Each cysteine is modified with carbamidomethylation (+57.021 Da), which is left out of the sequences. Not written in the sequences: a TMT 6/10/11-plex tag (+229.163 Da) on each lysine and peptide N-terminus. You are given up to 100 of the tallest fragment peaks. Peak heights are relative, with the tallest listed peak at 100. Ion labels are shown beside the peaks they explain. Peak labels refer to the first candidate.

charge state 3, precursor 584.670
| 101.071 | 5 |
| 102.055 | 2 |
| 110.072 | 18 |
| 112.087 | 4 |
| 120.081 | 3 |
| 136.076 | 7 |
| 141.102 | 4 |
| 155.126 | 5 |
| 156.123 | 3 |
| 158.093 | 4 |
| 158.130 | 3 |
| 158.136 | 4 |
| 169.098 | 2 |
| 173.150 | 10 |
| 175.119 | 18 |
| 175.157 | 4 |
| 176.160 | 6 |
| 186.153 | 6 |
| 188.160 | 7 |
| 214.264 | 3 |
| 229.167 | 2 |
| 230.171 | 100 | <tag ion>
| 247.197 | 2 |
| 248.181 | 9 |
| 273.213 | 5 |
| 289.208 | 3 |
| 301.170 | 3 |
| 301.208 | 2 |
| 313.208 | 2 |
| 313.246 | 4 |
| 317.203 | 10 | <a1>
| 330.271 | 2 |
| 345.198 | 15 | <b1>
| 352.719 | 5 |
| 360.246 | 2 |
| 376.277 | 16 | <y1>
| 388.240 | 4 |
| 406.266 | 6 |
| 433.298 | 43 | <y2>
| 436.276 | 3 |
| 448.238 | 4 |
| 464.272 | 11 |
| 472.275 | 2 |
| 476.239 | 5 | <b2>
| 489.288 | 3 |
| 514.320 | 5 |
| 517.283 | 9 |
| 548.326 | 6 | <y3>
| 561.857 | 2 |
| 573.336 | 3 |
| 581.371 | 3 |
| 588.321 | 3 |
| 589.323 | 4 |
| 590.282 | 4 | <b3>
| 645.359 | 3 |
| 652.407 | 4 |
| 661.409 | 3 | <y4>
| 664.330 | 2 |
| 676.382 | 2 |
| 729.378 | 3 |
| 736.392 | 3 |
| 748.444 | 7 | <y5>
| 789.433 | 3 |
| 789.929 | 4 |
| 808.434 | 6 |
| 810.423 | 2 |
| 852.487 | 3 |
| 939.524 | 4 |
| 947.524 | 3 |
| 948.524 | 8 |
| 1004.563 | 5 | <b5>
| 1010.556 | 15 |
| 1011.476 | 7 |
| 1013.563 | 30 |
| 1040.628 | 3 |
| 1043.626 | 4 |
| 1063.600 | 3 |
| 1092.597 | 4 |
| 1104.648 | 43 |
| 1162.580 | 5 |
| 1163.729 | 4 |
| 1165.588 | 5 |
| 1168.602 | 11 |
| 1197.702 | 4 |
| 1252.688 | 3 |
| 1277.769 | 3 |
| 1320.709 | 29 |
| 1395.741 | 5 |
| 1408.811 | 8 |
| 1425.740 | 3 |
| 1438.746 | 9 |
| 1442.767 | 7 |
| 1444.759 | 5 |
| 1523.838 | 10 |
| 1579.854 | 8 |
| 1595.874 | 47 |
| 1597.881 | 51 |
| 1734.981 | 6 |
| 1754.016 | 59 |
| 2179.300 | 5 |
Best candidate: DMNGKSLDGK - 90%
Calculated mass: 1750.9856 Da; Intensity explained: 24%; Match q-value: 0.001; Measured neutral mass: 1750.988 Da

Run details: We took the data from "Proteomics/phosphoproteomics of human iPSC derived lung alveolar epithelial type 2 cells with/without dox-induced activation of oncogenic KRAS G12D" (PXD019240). The biological material was derived from Homo sapiens. Conditions of this sample: strain: iPSC line with NKX2-1 GFP and SFTPC tdTomato reporters; material: iPSC-derived alveolar epithelial type 2 cells; genotype: doxycycline-inducible KRAS G12D in AAVS1; extract: whole proteome; tmt mix: doxycycline vs vehicle. Protease used: trypsin. Measurements were performed with Q Exactive HF-X as the instrument. Peaks come from MaxQuant's processed lists, in which most multiply charged fragments are given as 1+.